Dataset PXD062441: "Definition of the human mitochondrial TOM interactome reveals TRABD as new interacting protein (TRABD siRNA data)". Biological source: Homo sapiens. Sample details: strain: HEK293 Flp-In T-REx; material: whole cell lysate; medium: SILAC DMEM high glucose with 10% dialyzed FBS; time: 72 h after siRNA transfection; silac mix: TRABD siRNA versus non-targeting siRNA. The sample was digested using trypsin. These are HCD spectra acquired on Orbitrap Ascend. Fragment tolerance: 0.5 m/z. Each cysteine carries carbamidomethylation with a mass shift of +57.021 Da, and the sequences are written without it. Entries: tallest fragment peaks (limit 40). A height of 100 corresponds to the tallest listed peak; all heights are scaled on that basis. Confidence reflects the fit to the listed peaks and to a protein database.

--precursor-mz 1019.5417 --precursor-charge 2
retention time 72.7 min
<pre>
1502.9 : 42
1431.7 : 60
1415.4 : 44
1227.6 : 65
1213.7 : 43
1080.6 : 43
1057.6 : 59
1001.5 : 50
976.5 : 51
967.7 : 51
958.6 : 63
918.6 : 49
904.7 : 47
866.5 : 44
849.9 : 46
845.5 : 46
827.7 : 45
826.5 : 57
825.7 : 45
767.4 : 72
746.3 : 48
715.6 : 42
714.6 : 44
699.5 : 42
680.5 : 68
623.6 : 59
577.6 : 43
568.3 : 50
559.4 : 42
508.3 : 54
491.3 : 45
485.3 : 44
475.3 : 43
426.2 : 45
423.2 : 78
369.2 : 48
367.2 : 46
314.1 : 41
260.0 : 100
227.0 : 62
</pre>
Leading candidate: VCYIAGFFLTVSPESVLK[+8.0142]
Certainty: firm
Modifications: a heavy SILAC label on K18 | Share of listed intensity explained: 35% | From protein: Adenosine kinase (ADK, P55263) | Location: 181-198 | Neutral mass: 2037.069 Da | Order not fixed by the main ion series: V1-C2, G6-F7, P13-S15, V16-K18
Labelled peaks:
b2	260.0
y3	367.2
b3	423.2
y6	680.5
y7	767.4
y8	866.5
b8	958.6
y9	967.7
y10	1080.6
y11	1227.6
y13	1431.7
y14	1502.9